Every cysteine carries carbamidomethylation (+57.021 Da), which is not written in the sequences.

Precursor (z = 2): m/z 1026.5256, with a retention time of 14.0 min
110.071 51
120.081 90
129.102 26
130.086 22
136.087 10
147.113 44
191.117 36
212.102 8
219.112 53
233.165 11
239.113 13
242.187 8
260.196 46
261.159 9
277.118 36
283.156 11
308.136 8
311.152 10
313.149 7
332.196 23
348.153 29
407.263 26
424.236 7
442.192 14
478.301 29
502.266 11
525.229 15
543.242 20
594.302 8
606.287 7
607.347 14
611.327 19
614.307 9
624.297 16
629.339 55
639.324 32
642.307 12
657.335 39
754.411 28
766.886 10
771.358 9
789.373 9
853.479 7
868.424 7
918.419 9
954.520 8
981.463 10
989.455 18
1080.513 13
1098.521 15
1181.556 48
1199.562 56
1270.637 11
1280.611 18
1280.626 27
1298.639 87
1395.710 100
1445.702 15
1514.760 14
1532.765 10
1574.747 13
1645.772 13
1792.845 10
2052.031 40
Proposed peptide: AFLSTHPNTETVFEAFLK (0.99)
Precursor error: +0.1 ppm
Cleavages seen: 13 of 17
Peak identities:
110.071 51 imm(H)
120.081 90 imm(F)
129.102 26 y1-H2O
130.086 22 y1-NH3
136.087 10 n/a
147.113 44 y1
191.117 36 a2
212.102 8 PN internal
219.112 53 b2
233.165 11 FL-CO internal
239.113 13 TH internal
242.187 8 y2-H2O
260.196 46 y2
261.159 9 FL internal
277.118 36 FE internal
283.156 11 n/a
308.136 8 n/a
311.152 10 n/a
313.149 7 PNT internal
332.196 23 b3
348.153 29 FEA internal
407.263 26 y3
424.236 7 n/a
442.192 14 PNTE internal
478.301 29 y4
502.266 11 b5-H2O
525.229 15 n/a
543.242 20 PNTET internal
594.302 8 n/a
606.287 7 n/a
607.347 14 y5
611.327 19 n/a
614.307 9 n/a
624.297 16 n/a
629.339 55 a6
639.324 32 b6-H2O
642.307 12 PNTETV internal
657.335 39 b6
754.411 28 y6
766.886 10 y13^2+
771.358 9 n/a
789.373 9 n/a
853.479 7 y7
868.424 7 b8
918.419 9 n/a
954.520 8 y8
981.463 10 n/a
989.455 18 n/a
1080.513 13 b10-H2O
1098.521 15 b10
1181.556 48 b11-H2O
1199.562 56 b11
1270.637 11 a12
1280.611 18 n/a
1280.626 27 b12-H2O
1298.639 87 b12
1395.710 100 y12
1445.702 15 b13
1514.760 14 y13-H2O
1532.765 10 y13
1574.747 13 b14
1645.772 13 b15
1792.845 10 b16
2052.031 40 prec

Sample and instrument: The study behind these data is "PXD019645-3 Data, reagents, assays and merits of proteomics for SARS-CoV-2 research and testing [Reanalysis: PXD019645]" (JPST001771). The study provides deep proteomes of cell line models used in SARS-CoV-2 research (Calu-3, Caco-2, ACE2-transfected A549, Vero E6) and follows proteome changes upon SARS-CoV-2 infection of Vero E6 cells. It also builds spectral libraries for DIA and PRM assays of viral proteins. The peptides come from proteins digested with trypsin. Mass spectrometer: Orbitrap Fusion Lumos.